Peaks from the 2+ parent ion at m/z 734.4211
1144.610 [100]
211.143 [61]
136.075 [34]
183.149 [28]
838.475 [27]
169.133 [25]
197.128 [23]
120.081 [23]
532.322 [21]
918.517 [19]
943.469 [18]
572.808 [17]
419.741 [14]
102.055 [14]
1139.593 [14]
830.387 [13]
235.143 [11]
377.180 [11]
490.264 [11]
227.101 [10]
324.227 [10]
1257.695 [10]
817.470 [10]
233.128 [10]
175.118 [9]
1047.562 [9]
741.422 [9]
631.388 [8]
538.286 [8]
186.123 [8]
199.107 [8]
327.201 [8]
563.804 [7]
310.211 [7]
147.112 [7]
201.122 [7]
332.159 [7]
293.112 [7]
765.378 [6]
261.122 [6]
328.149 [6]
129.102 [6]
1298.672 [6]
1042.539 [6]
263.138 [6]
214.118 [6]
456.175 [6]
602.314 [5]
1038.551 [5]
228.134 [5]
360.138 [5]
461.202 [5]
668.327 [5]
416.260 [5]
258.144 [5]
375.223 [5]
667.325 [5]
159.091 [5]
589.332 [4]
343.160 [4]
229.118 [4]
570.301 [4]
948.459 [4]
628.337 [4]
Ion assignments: y1 +R = 175.118, y4 +PLF = 532.322, y5 +V = 631.388, y6 +W = 817.470, y7 +T = 918.517, y8 +E = 1047.562, y9 +P = 1144.610, y9²⁺ = 572.808, y10 +I = 1257.695, b2 +LP = 211.143, b3 +I = 324.227, y9-H2O²⁺ = 563.804, a2 = 183.149, internal-VP-CO = 169.133, internal-VP = 197.128, internal-PE-CO = 199.107, internal-PE = 227.101, internal-VPL = 310.211, internal-PET = 328.149, internal-PIPET = 538.286, imm(E) = 102.055, imm(F) = 120.081, imm(W) = 159.091
Ranked matches:
1. LPIPETWVPLFR (firm, 99%)
Mods: none; Calculated mass: 1466.8286 Da; Precursor mass error: -0.6 ppm; Intensity explained: 57%; Backbone bonds with an ion: 8 of 11; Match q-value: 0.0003

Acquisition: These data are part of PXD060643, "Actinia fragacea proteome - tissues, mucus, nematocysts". The sample material stems from Actinia fragacea. Sample details: material: nematocysts; extract: SDT buffer protein extract, trypsin digest. Protease for the digest: trypsin. Spectra from Q Exactive HF.